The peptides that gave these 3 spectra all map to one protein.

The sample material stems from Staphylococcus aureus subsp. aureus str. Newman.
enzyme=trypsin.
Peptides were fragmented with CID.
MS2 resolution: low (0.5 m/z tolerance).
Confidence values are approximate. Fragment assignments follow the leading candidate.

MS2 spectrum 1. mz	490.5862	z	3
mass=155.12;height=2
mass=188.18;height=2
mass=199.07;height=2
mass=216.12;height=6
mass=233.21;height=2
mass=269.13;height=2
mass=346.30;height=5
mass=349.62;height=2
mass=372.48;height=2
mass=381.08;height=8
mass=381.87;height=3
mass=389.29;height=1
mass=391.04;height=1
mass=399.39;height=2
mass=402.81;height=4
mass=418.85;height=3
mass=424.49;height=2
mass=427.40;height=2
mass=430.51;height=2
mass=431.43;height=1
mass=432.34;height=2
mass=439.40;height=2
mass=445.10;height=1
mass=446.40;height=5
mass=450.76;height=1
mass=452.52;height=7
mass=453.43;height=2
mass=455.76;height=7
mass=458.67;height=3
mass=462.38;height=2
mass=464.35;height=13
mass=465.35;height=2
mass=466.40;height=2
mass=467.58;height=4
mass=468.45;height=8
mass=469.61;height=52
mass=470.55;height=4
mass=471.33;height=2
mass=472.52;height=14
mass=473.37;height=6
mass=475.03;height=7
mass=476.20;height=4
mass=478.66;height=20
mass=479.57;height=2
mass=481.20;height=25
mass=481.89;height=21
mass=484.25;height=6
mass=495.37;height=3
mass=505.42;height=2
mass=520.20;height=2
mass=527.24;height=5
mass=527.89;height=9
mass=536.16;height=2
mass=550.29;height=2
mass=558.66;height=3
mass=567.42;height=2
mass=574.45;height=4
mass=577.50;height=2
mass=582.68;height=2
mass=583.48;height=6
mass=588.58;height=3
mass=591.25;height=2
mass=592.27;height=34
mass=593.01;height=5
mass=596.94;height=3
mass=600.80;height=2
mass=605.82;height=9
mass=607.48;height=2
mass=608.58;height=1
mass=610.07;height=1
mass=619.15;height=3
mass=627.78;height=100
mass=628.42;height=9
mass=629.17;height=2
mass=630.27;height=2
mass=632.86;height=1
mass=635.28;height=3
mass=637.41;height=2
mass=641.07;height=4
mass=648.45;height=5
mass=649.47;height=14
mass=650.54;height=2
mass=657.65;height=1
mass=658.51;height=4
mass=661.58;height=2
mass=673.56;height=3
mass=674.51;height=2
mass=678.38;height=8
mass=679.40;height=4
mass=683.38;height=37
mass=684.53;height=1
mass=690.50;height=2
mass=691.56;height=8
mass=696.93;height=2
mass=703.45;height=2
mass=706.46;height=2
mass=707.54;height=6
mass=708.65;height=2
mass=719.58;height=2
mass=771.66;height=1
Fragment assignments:
216.12: b2
527.89: y9^2
592.27: y10^2
627.78: y11^2
649.47: b12-18^2
678.38: y12^2
691.56: y6
Sequence: NTAESYLGEK(+8.01)VDK(+8.01) [firm]

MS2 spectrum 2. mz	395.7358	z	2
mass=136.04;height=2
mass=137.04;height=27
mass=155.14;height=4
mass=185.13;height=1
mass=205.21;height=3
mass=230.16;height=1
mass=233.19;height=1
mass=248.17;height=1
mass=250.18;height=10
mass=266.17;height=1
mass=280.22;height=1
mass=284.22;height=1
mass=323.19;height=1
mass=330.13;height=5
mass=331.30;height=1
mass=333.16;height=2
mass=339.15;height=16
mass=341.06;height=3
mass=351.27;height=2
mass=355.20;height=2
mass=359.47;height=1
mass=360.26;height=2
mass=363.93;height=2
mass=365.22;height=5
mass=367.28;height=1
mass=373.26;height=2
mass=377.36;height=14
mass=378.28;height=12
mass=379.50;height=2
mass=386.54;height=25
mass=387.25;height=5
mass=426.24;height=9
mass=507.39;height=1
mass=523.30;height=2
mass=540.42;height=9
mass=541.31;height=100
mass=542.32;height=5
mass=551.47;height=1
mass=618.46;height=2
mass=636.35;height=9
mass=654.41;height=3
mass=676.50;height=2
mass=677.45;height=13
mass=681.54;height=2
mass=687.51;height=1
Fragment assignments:
137.04: y1-18
155.14: y1
250.18: b2
339.15: y6^2
355.20: y3
365.22: b3
386.54: prec-18^2
426.24: y4
523.30: y5-18
541.31: y5
542.32: y5+i
636.35: b6
677.45: y6
Sequence: LK(+8.01)DAAEK(+8.01) [firm]

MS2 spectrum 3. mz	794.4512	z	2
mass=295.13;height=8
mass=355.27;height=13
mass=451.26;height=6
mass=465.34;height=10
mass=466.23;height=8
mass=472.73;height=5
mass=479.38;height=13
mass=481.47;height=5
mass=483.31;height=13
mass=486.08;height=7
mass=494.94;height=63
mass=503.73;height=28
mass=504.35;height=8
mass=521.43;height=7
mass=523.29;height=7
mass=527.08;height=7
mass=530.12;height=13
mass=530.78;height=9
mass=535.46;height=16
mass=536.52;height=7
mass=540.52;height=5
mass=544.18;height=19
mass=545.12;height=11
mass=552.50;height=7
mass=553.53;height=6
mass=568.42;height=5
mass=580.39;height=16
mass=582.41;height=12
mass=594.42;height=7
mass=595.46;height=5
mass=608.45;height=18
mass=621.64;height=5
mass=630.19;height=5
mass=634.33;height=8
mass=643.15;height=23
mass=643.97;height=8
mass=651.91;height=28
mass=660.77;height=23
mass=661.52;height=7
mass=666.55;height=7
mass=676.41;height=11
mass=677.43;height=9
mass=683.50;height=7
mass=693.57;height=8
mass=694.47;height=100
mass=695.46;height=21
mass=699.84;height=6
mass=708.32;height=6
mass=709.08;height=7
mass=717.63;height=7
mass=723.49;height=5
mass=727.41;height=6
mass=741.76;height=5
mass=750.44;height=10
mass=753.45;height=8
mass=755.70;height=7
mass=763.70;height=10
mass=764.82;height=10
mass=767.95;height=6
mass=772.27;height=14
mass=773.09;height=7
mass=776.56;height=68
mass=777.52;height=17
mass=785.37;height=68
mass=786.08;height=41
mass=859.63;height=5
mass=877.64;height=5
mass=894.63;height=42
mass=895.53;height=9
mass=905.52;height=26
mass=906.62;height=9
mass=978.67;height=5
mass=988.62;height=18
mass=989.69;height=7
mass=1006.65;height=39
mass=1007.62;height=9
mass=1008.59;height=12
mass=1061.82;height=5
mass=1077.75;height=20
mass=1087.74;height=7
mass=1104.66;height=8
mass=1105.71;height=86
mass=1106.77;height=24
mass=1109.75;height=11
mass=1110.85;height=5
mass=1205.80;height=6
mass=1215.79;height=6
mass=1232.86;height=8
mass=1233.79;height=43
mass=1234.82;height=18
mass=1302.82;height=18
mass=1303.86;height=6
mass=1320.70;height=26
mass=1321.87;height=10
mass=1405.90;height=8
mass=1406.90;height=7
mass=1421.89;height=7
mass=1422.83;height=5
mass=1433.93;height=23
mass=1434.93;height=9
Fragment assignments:
355.27: y3
465.34: y4-18
479.38: b4
483.31: y4
552.50: a5
580.39: b5
582.41: y5
676.41: b6-18
683.50: y6
694.47: b6
695.46: b6+i
785.37: prec-18^2
894.63: y8
895.53: y8+i
905.52: b8
906.62: b8+i
978.67: a9
988.62: b9-18
1006.65: b9
1007.62: b9+i
1008.59: y9
1077.75: a10
1087.74: b10-18
1105.71: b10
1106.77: b10+i
1109.75: y10
1110.85: y10+i
1215.79: b11-18
1233.79: b11
1234.82: b11+i
1302.82: b12-18
1320.70: b12
1321.87: b12+i
1405.90: a13
1421.89: y13
1422.83: y13+i
1433.93: b13
1434.93: b13+i
Sequence: R(+10.01)QAITNPNTVQSIK(+8.01) [firm]

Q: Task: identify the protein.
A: Chaperone protein DnaK (dnaK, A6QHC3).

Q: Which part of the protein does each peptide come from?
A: RQAITNPNTVQSIK (55-68), NTAESYLGEKVDK (99-111), LKDAAEK (232-238).

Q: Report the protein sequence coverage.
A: Coverage = 34/610 residues = 6%.